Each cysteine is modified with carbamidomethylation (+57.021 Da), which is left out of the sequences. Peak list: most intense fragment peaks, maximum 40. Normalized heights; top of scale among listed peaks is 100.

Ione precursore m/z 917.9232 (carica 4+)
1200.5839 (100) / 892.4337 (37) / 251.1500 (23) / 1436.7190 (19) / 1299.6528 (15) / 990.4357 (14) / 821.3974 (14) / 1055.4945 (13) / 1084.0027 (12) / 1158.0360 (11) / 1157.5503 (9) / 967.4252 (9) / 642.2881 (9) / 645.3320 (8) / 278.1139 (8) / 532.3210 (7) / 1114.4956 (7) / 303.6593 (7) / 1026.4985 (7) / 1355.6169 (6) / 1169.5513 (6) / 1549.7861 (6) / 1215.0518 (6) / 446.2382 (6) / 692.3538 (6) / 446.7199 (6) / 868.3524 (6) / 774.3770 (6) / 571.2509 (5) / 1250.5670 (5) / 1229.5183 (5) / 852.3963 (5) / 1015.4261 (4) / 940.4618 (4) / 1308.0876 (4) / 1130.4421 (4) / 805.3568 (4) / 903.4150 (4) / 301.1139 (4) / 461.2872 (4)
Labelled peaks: 251.1500 (b2), 278.1139 (YN internal), 301.1139 (NAD internal), 446.2382 (y4), 446.7199 (b8++), 461.2872 (b4), 532.3210 (b5), 571.2509 (PLACE internal), 642.2881 (PLACEA internal), 645.3320 (y6), 692.3538 (b6), 774.3770 (y7), 821.3974 (b7), 892.4337 (b8), 903.4150 (y8), 940.4618 (y17++), 990.4357 (y9), 1026.4985 (y19++), 1055.4945 (b9), 1084.0027 (y20++), 1157.5503 (y21++), 1169.5513 (b10), 1200.5839 (y11), 1215.0518 (y22++), 1250.5670 (y23++), 1299.6528 (y12), 1355.6169 (b12), 1436.7190 (y13), 1549.7861 (y14)
Putative peptide: LHPLACEAYNADFDGDQMAIHVPLSEEAQAEAR
Match confidence: firm, 99%
Lower-ranked matches: none
Mods: only the fixed ones
Precursor mass error: -0.9 ppm
Share of listed intensity explained: 85%
Protein's organism: Streptococcus mutans
Measured neutral mass: 3667.664 Da

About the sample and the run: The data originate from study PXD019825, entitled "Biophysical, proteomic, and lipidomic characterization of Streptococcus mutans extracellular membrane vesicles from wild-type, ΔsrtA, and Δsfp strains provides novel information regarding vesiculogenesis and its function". Organism(s): Streptococcus mutans serotype C. Recorded for this sample: material: cytoplasmic membrane; medium: Terleckyj defined medium; genotype: wild type. Digestion enzyme: trypsin. MS used: Q Exactive HF.